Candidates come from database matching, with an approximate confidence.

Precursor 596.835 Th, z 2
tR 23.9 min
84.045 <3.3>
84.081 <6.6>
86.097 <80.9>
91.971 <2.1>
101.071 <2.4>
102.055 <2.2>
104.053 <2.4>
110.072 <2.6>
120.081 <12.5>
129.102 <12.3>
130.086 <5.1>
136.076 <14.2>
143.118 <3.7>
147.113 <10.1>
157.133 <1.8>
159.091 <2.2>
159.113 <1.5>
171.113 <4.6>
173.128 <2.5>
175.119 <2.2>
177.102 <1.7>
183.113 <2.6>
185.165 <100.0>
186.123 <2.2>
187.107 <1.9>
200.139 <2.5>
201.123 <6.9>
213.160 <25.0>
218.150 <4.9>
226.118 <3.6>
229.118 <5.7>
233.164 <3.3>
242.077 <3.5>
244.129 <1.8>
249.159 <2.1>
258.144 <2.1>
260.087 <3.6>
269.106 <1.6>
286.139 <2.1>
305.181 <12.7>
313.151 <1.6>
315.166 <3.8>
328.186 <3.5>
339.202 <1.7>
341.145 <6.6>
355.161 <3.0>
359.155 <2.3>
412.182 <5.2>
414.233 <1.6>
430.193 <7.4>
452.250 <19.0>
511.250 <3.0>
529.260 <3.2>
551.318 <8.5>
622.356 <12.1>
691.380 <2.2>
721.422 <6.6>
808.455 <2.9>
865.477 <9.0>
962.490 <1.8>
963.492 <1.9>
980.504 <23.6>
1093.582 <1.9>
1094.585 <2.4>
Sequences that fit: {"VLDGSVAVFSAK": 0.99}
PTMs: none
Matched intensity: 83%
Bond coverage: 11 of 11
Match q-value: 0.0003
Neutral mass: 1191.655 Da
Peak assignments: 185.17 = a2; 86.10 = immonium L/I; 213.16 = b2; 980.50 = y10; 452.25 = y4; 305.18 = y3; 120.08 = immonium F; 129.10 = y1-18; 622.36 = y6; 147.11 = y1; 865.48 = y9; 551.32 = y5; 201.12 = y2-17; 721.42 = y7; 84.08 = immonium K-17; 229.12 = int LD; 130.09 = y1-17; 218.15 = y2; 171.11 = int VA; 315.17 = int GSVA; 143.12 = int VA-28; 260.09 = int DGS; 226.12 = int GSV-18; 328.19 = b3; 242.08 = int DGS-18; 808.46 = y8; 200.14 = y2-18; 1094.59 = y11+i; 359.16 = int DGSV; 286.14 = int LDG; 258.14 = int SVA; 187.11 = int SV; 963.49 = y10-18+i; 1093.58 = y11; 962.49 = y10-18; 244.13 = int GSV; 159.11 = int SV-28

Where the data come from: Digestion: trypsin. Recorded with HCD fragmentation (instrument: Q Exactive).